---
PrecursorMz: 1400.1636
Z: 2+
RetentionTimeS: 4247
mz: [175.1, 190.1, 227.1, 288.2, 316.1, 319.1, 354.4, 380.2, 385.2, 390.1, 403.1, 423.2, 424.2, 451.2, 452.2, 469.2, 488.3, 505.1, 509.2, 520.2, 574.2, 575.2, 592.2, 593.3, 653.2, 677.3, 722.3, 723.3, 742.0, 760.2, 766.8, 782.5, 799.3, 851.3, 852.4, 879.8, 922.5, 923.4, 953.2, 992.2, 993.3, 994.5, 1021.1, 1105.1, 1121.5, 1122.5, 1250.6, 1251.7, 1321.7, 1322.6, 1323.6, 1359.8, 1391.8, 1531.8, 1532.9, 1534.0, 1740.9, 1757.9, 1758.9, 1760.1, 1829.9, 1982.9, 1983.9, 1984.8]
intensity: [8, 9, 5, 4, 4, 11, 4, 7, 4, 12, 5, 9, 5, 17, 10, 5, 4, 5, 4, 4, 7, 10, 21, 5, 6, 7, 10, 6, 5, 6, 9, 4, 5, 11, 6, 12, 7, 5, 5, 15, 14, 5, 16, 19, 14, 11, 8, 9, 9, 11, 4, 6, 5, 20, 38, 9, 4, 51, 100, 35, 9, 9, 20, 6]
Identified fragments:
1757.9 → y17
592.2 → b5
1531.8 → y15
992.2 → y20++
1121.5 → y11 or b12-H2O
390.1 → b3
879.8 → y17++
319.1 → b2
851.3 → y7
722.3 → y6
575.2 → y5
1321.7 → y13
190.1 → b1
766.8 → y15++
1982.9 → y20
1250.6 → y12
175.1 → y1
574.2 → b5-H2O
922.5 → y8
760.2 → b7
723.3 → y6 iso1
852.4 → y7 iso1
505.1 → b4
953.2 → b10-H2O
593.3 → b5 iso1
799.3 → b8-H2O
923.4 → y8 iso1
742.0 → b7-H2O
488.3 → y4
1740.9 → y17-NH3
288.2 → y2
Assignment: [Acetyl]-M[Oxidation]EADSPAGPGAPEPLAEGAAAEFSSLLR
Reliability: 0.99
Close rivals: nothing close
Monoisotopic mass: 2798.3069 Da
Precursor mass error: +2.1 ppm
Matched intensity: 43%
Bonds covered: 18 of 27
From protein: Solute carrier family 35 member F2 (SLC35F2, Q8IXU6)
Residues whose order the peaks leave open: P6-A7, P9-A11, P12-E13, P14-L15, E17-A20, S25-L26

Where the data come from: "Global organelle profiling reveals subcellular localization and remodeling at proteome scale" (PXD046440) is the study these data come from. Species listed for the study: Homo sapiens and Human coronavirus OC43. Sample details: strain: HEK293; material: cells. Protease for the digest: trypsin. Peptides were fragmented with HCD and the spectra were recorded on Orbitrap Fusion Lumos. The fragment scans are low resolution (about ±0.5 m/z).